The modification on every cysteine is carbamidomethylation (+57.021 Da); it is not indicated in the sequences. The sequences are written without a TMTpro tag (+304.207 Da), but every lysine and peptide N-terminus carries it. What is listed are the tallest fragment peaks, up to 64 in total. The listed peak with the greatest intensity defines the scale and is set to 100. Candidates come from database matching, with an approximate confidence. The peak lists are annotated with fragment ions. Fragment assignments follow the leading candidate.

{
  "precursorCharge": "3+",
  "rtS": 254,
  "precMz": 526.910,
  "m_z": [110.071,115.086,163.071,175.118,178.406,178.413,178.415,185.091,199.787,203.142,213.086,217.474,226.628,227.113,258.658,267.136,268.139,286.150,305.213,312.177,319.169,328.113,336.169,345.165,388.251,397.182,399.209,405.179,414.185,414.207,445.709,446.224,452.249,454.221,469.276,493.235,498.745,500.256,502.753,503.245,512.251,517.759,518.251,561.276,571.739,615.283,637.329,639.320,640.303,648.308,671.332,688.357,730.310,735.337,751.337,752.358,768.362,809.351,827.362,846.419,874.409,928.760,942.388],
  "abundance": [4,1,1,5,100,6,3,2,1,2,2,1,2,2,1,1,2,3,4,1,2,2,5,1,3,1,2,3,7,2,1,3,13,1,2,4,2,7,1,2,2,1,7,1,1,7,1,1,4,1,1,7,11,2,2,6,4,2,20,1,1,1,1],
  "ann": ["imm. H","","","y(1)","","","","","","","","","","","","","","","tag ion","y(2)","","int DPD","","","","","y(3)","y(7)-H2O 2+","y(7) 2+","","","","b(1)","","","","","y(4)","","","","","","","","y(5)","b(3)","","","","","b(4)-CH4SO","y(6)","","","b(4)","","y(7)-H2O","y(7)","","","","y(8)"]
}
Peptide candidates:
1) M(ox)QGDPDDTSHR - 99%
Mods: oxidation on M1 | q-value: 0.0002 | Organism: Homo sapiens

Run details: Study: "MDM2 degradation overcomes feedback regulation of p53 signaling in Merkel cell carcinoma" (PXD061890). The sample originates from Homo sapiens. Enzyme: trypsin. For these measurements the instrument was Orbitrap Fusion Lumos and fragmentation was done by HCD.